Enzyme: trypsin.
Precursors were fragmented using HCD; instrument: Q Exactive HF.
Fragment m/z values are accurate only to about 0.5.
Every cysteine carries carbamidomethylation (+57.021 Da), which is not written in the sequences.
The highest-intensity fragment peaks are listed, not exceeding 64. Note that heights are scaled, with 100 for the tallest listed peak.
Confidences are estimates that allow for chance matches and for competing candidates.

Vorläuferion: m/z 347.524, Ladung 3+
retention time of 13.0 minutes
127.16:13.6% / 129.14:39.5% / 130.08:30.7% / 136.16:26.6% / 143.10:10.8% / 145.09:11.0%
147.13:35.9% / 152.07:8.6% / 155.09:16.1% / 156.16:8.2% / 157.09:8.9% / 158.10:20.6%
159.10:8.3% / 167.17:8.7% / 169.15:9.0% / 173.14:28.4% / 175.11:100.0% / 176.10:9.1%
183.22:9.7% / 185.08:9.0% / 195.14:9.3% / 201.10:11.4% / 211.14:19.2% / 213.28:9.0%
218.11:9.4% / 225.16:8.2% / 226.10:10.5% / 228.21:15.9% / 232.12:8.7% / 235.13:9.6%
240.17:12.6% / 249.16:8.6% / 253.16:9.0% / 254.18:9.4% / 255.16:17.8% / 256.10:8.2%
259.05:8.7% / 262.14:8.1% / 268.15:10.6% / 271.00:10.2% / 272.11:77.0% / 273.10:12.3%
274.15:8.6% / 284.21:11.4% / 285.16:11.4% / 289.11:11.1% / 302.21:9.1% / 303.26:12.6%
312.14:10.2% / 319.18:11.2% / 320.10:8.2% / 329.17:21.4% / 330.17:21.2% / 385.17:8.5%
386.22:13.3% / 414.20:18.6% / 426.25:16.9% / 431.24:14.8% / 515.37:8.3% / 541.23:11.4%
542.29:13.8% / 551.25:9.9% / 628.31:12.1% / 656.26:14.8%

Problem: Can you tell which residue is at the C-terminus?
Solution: R, arginine.

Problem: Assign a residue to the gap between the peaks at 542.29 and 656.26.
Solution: Gap 113.97: asparagine (N), residue mass 114.04.

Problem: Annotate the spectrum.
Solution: 175.11 y1 +R, 272.11 y2 +P, 228.21 b2 +AR, 285.16 b3 +G, 143.10 b3++, 414.20 b4 +E, 542.29 b5 +Q, 656.26 b6 +N, 157.09 y1-H2O, 158.10 y1-NH3, 254.18 y2-H2O, 255.16 y2-NH3, 211.14 b2-NH3, 268.15 b3-NH3, 385.17 y3 or b7++

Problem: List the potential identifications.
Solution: ARGEQNIPR
Certainty: very strong
Alternatives: none found

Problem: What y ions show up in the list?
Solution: y1 and y2.

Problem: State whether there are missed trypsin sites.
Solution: 1 (after R2).

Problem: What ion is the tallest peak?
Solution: Ion y1 is the peak at m/z 175.11: the last residue (R), charge 1+.